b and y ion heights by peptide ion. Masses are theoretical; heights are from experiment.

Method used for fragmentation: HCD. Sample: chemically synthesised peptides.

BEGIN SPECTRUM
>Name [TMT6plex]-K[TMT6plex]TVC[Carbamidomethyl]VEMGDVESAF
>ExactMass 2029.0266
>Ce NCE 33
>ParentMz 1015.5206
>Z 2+
Ion m/z,intensity,assignment
166.086,6.0,y1
237.123,2.0,y2
587.428,6.0,b1
653.867,11.0,b7++
682.378,7.0,b8++
688.476,2.0,b2
739.891,100.0,b9++
787.544,4.0,b3
789.425,25.0,b10++
853.947,31.0,b11++
897.463,12.0,b12++
932.981,6.0,b13++
947.575,4.0,b4
1046.643,3.0,b5
1175.686,7.0,b6
1306.726,3.0,b7
1363.748,1.0,b8
1478.775,5.0,b9
END SPECTRUM

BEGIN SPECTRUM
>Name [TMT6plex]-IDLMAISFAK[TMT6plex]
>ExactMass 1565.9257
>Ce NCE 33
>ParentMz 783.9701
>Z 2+
Ion m/z,intensity,assignment
343.254,42.8,b1
376.276,57.1,y1
447.313,28.6,y2
458.281,100.0,b2
571.365,42.8,b3
594.381,28.6,y3
681.413,71.4,y4
702.406,57.1,b4
773.443,71.4,b5
794.497,42.8,y5
865.534,42.8,y6
886.527,42.8,b6
973.559,14.3,b7
996.575,28.6,y7
1109.659,28.6,y8
1224.686,28.6,y9
END SPECTRUM

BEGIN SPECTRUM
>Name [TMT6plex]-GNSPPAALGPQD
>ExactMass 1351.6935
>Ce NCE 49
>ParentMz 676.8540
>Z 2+
Ion m/z,intensity,assignment
134.045,13.0,y1
262.103,16.0,y2
287.192,19.0,b1
359.156,21.0,y3
401.235,49.0,b2
416.178,2.0,y4
488.267,100.0,b3
585.319,10.0,b4
682.372,3.0,b5
753.409,34.0,b6
824.446,15.0,b7
937.530,1.0,b8
END SPECTRUM